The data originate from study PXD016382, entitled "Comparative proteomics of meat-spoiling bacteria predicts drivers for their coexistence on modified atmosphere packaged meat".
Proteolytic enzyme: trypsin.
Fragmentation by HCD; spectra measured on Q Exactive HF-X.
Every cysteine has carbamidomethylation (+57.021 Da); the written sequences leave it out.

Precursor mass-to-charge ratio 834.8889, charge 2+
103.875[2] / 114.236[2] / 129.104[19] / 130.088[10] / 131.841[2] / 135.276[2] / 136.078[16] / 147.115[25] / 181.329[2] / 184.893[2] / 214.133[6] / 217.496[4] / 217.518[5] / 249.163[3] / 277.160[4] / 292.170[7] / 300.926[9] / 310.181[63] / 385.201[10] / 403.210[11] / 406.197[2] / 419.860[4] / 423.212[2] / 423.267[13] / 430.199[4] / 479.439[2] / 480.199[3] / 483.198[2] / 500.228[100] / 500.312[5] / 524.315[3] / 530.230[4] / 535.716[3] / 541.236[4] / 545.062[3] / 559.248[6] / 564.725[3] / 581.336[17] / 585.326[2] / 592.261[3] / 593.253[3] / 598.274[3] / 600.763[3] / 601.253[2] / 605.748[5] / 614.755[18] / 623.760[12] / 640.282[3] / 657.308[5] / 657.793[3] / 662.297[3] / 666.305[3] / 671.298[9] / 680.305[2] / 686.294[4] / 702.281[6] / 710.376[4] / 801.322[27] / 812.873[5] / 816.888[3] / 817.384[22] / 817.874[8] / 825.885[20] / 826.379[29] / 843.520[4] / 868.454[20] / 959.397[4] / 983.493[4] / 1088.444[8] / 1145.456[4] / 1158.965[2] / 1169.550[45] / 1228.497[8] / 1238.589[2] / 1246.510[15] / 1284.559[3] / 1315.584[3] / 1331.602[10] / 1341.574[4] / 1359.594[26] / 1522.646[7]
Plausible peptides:
1. GRGNN[Deamidated]GEDGTEGTIYK, probability 0.99
Modified residues: deamidation on N5
Molecular formula: C67H105N21O29
Bonds covered: 11 of 15
Organism: Brochothrix thermosphacta
Measured neutral mass: 1667.763 Da
Peaks accounted for: 147.115 = y1; 310.181 = y2; 423.267 = y3; 524.315 = y4; 581.336 = y5; 710.376 = y6; 868.454 = y8; 983.493 = y9; 1169.550 = y11; 214.133 = b2; 385.201 = b4; 500.228 = b5; 686.294 = b7; 801.322 = b8; 959.397 = b10; 480.199 = b10^2; 1088.444 = b11; 1145.456 = b12; 1246.510 = b13; 623.760 = b13^2; 1359.594 = b14; 680.305 = b14^2; 1522.646 = b15; 129.104 = y1-H2O; 130.088 = y1-NH3; 292.170 = y2-H2O; 483.198 = b5-NH3; 535.716 = b11-H2O^2; 564.725 = b12-NH3^2; 1228.497 = b13-H2O; 614.755 = b13-H2O^2; 1341.574 = b14-H2O; 671.298 = b14-H2O^2; 1331.602 = a14; 825.885 = p-H2O^2; 826.379 = p-NH3^2; 249.163 = IY-CO internal; 277.160 = IY internal; 136.078 = Y immonium